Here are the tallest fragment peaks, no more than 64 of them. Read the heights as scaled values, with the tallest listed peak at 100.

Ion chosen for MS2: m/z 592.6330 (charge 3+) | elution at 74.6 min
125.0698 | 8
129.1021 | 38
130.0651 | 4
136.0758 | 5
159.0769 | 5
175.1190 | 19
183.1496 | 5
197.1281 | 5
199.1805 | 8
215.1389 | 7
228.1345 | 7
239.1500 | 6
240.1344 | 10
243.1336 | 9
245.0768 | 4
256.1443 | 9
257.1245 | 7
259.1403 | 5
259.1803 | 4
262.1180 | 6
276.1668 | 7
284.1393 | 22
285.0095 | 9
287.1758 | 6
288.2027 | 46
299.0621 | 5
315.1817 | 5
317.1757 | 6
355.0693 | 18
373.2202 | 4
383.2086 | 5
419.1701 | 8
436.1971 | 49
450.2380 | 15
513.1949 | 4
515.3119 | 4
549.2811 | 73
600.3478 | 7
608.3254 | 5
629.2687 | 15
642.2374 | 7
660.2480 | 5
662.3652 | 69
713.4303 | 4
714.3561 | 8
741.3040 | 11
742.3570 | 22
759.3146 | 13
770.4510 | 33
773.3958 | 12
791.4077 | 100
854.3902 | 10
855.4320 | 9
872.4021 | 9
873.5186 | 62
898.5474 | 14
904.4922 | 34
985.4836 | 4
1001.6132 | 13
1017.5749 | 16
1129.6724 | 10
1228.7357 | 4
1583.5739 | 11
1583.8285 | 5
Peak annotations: internal-GT (159.0769), y(1) (175.1190), internal-IE-CO (215.1389), internal-IE (243.1336), internal-DE (245.0768), y(2)-NH3 (259.1403), y(2) (276.1668), y(3)-NH3 (419.1701), y(3) (436.1971), b(6)-H2O (513.1949), y(4) (549.2811), b(7)-H2O (642.2374), b(7) (660.2480), y(5) (662.3652), b(8)-H2O (741.3040), b(8) (759.3146), y(6)-H2O (773.3958), y(6) (791.4077), b(9)-H2O (854.3902), b(9) (872.4021), y(7) (904.4922), b(10) (985.4836), y(8) (1017.5749)
Sequence: GAGTDEEVLIEILC(+57.02)TR [99%]
Modifications: carbamidomethylation on C14
Molecular formula: C74H126N20O28S
Theoretical neutral mass: 1774.8771 Da
Precursor mass error: +0.0 ppm
Intensity explained: 49%
Bonds covered: 9 of 15
Protein: Annexin (G4VI63)
Species: Schistosoma mansoni
Neutral mass: 1774.877 Da
Probably mixed in: GEGTHFIIPWVQKPIIFDIR/4 at m/z 592.33, with y(2) (288.2027), b(6) (629.2687), b(7) (742.3570), b(8) (855.4320), y(7) (873.5186), y(8) (1001.6132), y(9) (1129.6724), y(10) (1228.7357)

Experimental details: Species sampled: Schistosoma mansoni. Sample conditions: material: esophageal fragment; time: adult, 45 days after mouse infection. The sample was digested using trypsin.